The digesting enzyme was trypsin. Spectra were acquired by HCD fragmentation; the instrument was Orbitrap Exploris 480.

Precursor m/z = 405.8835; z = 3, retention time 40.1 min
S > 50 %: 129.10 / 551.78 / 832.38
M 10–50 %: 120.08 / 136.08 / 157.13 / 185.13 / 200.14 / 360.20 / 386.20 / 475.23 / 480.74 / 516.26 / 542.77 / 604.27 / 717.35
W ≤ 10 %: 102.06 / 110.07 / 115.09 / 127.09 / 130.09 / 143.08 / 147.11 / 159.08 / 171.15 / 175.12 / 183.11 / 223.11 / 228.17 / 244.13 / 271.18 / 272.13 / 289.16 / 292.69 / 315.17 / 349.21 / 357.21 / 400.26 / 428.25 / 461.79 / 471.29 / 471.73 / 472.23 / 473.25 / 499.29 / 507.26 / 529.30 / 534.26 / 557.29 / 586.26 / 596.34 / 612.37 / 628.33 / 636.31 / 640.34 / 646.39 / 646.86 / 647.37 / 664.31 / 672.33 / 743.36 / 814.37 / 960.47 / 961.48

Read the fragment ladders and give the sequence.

The precursor ion at m/z 405.8835 carries charge 3+, so its neutral mass is 1214.629 Da.

Reading from the C-terminal end, the y series starts at water plus a proton (19.018):
y1 175.12: +156.10 = R
y2 289.16: +114.04 = N
y3 360.20: +71.04 = A
y4 475.23: +115.03 = D
y5 604.27: +129.04 = E
y6 717.35: +113.08 = L/I
y7 832.38: +115.03 = D
MH+ exceeds the last y ion by 383.26, corresponding to a stretch that the mass alone does not identify

b ions: N-terminus first, starting mass one proton (1.007):
b2 185.13: +184.12 = a gap that may be A + L/I (this step gives no order)
b ion 499.29: +314.16 = a gap that may be K + W (this step gives no order)
b ion 612.37: +113.08 = L/I

Between the cleavages of b 185.13 and y 832.38, by the precursor mass: 199.13 = a gap that may be A + K (this step gives no order)

The steps fix [184.12][199.13]DLEDANR, where a mass stands for residues that they leave open. Leu and Ile weigh the same, so both are written L.

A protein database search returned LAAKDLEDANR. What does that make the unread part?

184.12 Da is LA, whose residues add up to 184.121.
199.13 Da is AK, whose residues add up to 199.132.
The peptide's calculated mass is 1214.626 Da.

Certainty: 0.99
Fragment matches: 102.06 Imm-E, 115.09 int AA-CO, 143.08 int AA, 157.13 a2, 175.12 y1, 185.13 b2, 200.14 int AK, 228.17 a3, 244.13 int KD, 271.18 int AAK, 272.13 y2-NH3, 289.16 y2, 315.17 int AKD, 357.21 int KDL, 360.20 y3, 386.20 int AAKD, 428.25 int AKDL, 471.29 a5, 471.73 y8-H2O(2+), 472.23 y8-NH3(2+), 475.23 y4, 480.74 y8(2+), 499.29 b5, 507.26 y9-H2O(2+), 516.26 y9(2+), 542.77 y10-H2O(2+), 551.78 y10(2+), 586.26 y5-H2O, 604.27 y5, 612.37 b6, 717.35 y6, 814.37 y7-H2O, 832.38 y7